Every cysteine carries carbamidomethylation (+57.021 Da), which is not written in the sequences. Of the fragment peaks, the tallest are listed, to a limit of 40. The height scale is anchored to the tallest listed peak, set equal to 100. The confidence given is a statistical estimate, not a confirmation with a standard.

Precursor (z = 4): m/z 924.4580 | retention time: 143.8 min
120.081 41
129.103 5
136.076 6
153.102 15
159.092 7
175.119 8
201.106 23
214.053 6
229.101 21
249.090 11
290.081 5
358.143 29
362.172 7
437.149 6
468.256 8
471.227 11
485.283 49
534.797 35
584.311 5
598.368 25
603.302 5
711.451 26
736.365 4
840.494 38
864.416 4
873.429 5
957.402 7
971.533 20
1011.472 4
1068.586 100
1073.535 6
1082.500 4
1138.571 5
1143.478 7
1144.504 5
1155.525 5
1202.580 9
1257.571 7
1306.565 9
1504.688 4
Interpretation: TM[Oxidation]LFNIHSLEWDKELCEFFGIPMEILPNVR [very high, 99%]
Molecular formula: C169H256N40O47S3
Theoretical neutral mass: 3693.8034 Da
Mass error: -0.1 ppm
Share of listed intensity explained: 85%
From protein: Glycerol kinase (Gk, Q64516)
Taxon: Mus musculus
Observed mass: 3693.803 Da
Annotation: 175.119 y_1, 485.283 y_4, 598.368 y_5, 711.451 y_6, 840.494 y_7, 971.533 y_8, 1068.586 y_9, 534.797 y_9++, 249.090 b_2, 362.172 b_3, 736.365 b_6, 873.429 b_7, 1073.535 b_9, 1202.580 b_10, 1155.525 b_18++, 1257.571 b_20++, 468.256 y_4-NH3, 201.106 int(PM-CO), 229.101 int(PM), 290.081 int(CE), 358.143 int(PME), 437.149 int(CEF), 471.227 int(IPME), 584.311 int(PMEIL), 120.081 F immonium, 159.092 W immonium

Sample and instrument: Biological source: Mus musculus. Recorded for this sample: genotype: wild type; material: kidney; extract: integral membrane fraction (carbonate-extracted); time: adult. Digestion enzyme: trypsin.